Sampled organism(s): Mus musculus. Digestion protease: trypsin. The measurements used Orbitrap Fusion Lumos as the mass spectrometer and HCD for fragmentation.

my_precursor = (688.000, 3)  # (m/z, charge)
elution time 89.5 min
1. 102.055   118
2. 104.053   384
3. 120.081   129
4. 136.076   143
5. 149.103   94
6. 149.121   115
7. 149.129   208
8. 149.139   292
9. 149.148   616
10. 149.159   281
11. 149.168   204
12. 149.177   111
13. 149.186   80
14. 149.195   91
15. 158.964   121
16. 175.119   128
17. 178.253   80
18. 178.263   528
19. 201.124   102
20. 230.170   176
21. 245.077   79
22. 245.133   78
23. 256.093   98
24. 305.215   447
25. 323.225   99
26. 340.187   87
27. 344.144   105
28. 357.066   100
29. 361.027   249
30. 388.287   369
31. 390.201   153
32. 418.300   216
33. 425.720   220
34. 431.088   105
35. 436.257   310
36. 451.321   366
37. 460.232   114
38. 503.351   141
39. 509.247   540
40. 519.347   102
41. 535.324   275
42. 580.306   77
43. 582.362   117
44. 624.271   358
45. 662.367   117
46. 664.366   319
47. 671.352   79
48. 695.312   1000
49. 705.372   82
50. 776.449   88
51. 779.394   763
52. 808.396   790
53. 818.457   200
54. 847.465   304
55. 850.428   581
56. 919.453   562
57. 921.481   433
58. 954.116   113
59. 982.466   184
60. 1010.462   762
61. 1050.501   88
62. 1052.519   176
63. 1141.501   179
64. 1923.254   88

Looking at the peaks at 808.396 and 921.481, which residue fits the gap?
gap=113.085; residue=leucine or isoleucine (L/I); residue mass=113.084

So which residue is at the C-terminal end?
The residue is arginine (R).

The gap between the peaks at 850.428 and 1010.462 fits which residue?
A residue mass of 160.031, that of cysteine (C) with carbamidomethylation, matches the observed gap of 160.034.

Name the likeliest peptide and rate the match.
[TMTpro]-MVEDAC[Carbamidomethyl]MLLADYNGR
Conf.: firm, 99%

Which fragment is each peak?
{"102.055": "imm E", "104.053": "imm M", "136.076": "imm Y", "175.119": "y1", "245.077": "internal-ED", "245.133": "internal-ML", "305.215": "cleaved tag", "344.144": "internal-VED", "436.257": "b1", "509.247": "y4", "535.324": "b2", "624.271": "y5", "664.366": "b3", "695.312": "y6", "779.394": "b4", "808.396": "y7", "850.428": "b5", "921.481": "y8", "982.466": "a6", "1010.462": "b6", "1052.519": "y9", "1141.501": "b7"}

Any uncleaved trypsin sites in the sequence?
None.

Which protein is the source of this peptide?
Regulation of nuclear pre-mRNA domain-containing protein 1A (Rprd1a, Q8VDS4), residues 215 to 229.